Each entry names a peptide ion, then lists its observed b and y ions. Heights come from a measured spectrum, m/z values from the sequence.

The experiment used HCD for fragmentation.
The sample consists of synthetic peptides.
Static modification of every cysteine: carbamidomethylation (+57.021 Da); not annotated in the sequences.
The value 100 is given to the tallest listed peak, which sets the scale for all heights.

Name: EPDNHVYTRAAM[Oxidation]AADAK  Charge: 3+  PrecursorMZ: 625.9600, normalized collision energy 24
[147.113, 14%] (y1)
[218.150, 100%] (y2)
[227.103, 2%] (b2)
[511.258, 4%] (y10 2+)
[592.790, 26%] (y11 2+)
[622.286, 3%] (y6)
[642.324, 23%] (y12 2+)
[692.300, 6%] (b6)
[710.854, 13%] (y13 2+)
[767.875, 7%] (y14 2+)
[772.352, 4%] (b14 2+)
[825.389, 13%] (y15 2+)
[829.865, 56%] (b15 2+)
[865.384, 12%] (b16 2+)

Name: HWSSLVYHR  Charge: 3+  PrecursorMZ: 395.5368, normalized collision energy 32
[156.593, 6%] (y2 2+)
[175.119, 47%] (y1)
[238.124, 12%] (y3 2+)
[287.658, 4%] (y4 2+)
[312.178, 38%] (y2)
[324.146, 44%] (b2)
[411.178, 9%] (b3)
[431.233, 1%] (y7 2+)
[475.241, 100%] (y3)
[498.210, 25%] (b4)
[574.310, 40%] (y4)
[611.294, 15%] (b5)
[687.394, 4%] (y5)
[710.362, 3%] (b6)
[774.426, 4%] (y6)
[861.458, 5%] (y7)

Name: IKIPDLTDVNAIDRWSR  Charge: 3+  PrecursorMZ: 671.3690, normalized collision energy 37
[175.119, 13%] (y1)
[242.186, 40%] (b2)
[262.151, 3%] (y2)
[302.669, 7%] (y4 2+)
[355.270, 35%] (b3)
[448.230, 10%] (y3)
[452.243, 1%] (y7 2+)
[509.265, 2%] (y8 2+)
[558.799, 51%] (y9 2+)
[604.331, 19%] (y4)
[616.313, 6%] (y10 2+)
[666.836, 9%] (y11 2+)
[719.358, 1%] (y5)
[723.378, 51%] (y12 2+)
[780.892, 16%] (y13 2+)
[829.418, 100%] (y14 2+)
[832.442, 1%] (y6)
[885.960, 18%] (y15 2+)
[903.480, 1%] (y7)
[950.008, 1%] (y16 2+)
[1017.522, 1%] (y8)
[1116.591, 2%] (y9)
[1231.618, 1%] (y10)

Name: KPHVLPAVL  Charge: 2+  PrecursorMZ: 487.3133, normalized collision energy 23
[132.102, 39%] (y1)
[226.155, 10%] (b2)
[231.170, 23%] (y2)
[302.207, 1%] (y3)
[336.713, 5%] (b6 2+)
[363.214, 2%] (b3)
[372.232, 37%] (b7 2+)
[399.260, 16%] (y4)
[421.766, 100%] (b8 2+)
[462.282, 5%] (b4)
[512.344, 4%] (y5)
[575.366, 19%] (b5)
[672.419, 1%] (b6)
[743.456, 99%] (b7)
[748.472, 7%] (y7)
[842.525, 74%] (b8)

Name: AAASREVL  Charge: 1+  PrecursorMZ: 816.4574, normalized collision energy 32
[143.081, 17%] (b2)
[214.119, 25%] (b3)
[301.151, 21%] (b4)
[457.252, 100%] (b5)
[516.314, 14%] (y4)
[586.294, 84%] (b6)
[603.346, 12%] (y5)
[674.383, 11%] (y6)
[685.363, 67%] (b7)
[745.420, 7%] (y7)

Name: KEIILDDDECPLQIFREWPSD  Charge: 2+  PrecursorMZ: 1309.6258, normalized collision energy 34
[258.145, 51%] (b2)
[318.130, 38%] (y3)
[371.229, 100%] (b3)
[484.313, 48%] (b4)
[504.209, 8%] (y4)
[597.397, 18%] (b5)
[712.424, 11%] (b6)
[789.353, 13%] (y6)
[936.421, 17%] (y7)
[1049.505, 15%] (y8)
[1177.564, 10%] (y9)